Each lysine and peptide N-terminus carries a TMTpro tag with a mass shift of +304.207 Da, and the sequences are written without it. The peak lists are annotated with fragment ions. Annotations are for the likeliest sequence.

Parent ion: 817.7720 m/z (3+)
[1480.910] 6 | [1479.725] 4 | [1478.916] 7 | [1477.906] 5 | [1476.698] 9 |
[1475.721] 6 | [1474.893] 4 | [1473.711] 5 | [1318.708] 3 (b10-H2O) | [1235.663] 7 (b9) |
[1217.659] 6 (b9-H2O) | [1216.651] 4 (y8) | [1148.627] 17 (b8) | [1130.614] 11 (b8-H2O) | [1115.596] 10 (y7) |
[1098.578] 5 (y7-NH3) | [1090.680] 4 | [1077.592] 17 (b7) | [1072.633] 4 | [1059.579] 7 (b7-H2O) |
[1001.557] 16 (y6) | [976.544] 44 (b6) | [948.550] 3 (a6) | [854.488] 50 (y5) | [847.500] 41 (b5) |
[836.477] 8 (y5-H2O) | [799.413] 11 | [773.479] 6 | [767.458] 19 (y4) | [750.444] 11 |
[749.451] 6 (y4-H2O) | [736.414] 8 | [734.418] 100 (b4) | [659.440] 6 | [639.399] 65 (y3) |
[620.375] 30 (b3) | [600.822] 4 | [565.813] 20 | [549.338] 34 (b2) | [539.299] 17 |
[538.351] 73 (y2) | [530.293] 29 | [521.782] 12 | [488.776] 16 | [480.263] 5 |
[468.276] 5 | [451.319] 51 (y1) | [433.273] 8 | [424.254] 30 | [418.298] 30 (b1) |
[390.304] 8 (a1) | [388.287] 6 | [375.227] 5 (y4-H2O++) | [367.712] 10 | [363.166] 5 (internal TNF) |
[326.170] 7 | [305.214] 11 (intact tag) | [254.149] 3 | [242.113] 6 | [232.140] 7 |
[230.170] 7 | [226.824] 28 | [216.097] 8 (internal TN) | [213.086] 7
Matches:
1. IMANLETASTNFSQTSK (99%)
PTMs: only the fixed ones
Elemental formula: C93[13C]14H177N23[15N]4O35S
Calculated mass: 2450.2972 Da
Backbone bonds with an ion: 16 of 16
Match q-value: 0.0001
Observed mass: 2450.294 Da
Order not shown by the fragments: none
Likely interfering peptide: QIINIGELK, charge 2, m/z 818.52; its peaks: 659.44 -> b3, 773.48 -> b4, 1072.63 -> b7, 1090.68 -> y7

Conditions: The biological material was derived from Bdellovibrio bacteriovorus HD100. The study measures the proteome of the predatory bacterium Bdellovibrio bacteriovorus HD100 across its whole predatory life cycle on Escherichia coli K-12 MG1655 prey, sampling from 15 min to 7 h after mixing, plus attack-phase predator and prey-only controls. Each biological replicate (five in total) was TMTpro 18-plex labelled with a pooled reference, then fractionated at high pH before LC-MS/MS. The sample: strain: HD100 and K-12 MG1655; material: cell pellet; genotype: wild type; medium: Ca/HEPES buffer. The sample was digested using trypsin. The mass spectrometer used for acquisition was Orbitrap Fusion Lumos.